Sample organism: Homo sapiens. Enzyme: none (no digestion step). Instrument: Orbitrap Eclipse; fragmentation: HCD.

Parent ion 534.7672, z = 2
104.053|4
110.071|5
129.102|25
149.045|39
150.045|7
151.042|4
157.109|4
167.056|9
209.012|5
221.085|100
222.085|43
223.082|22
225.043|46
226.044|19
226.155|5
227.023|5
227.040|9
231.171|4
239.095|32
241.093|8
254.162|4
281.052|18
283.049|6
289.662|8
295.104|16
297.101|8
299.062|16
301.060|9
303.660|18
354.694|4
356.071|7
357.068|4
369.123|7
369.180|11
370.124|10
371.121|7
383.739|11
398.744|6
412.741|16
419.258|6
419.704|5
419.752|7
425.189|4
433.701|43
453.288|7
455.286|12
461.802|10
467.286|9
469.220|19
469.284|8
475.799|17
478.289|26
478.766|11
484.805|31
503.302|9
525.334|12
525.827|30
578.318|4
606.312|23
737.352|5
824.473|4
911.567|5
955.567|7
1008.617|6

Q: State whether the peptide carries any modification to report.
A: The answer is no.

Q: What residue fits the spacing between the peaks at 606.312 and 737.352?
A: Observed 131.040, residue mass 131.040, matched to methionine (M).

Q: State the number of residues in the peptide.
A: It has 9 residues.

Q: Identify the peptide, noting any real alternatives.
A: RPTNHMEAL
How sure: confident
Alternative assignments: none

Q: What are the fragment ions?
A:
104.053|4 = imm. M
110.071|5 = imm. H
129.102|25 = none
149.045|39 = none
150.045|7 = none
151.042|4 = none
157.109|4 = none
167.056|9 = none
209.012|5 = none
221.085|100 = none
222.085|43 = none
223.082|22 = none
225.043|46 = none
226.044|19 = none
226.155|5 = none
227.023|5 = none
227.040|9 = none
231.171|4 = none
239.095|32 = none
241.093|8 = none
254.162|4 = b2+
281.052|18 = none
283.049|6 = none
289.662|8 = none
295.104|16 = none
297.101|8 = none
299.062|16 = none
301.060|9 = none
303.660|18 = b5++
354.694|4 = none
356.071|7 = none
357.068|4 = none
369.123|7 = none
369.180|11 = b6++
370.124|10 = none
371.121|7 = none
383.739|11 = none
398.744|6 = none
412.741|16 = none
419.258|6 = none
419.704|5 = none
419.752|7 = none
425.189|4 = b7-NH3++
433.701|43 = b7++
453.288|7 = none
455.286|12 = none
461.802|10 = none
467.286|9 = none
469.220|19 = b8++
469.284|8 = none
475.799|17 = none
478.289|26 = none
478.766|11 = none
484.805|31 = none
503.302|9 = none
525.334|12 = none
525.827|30 = none
578.318|4 = a5+
606.312|23 = b5+
737.352|5 = b6+
824.473|4 = none
911.567|5 = none
955.567|7 = none
1008.617|6 = none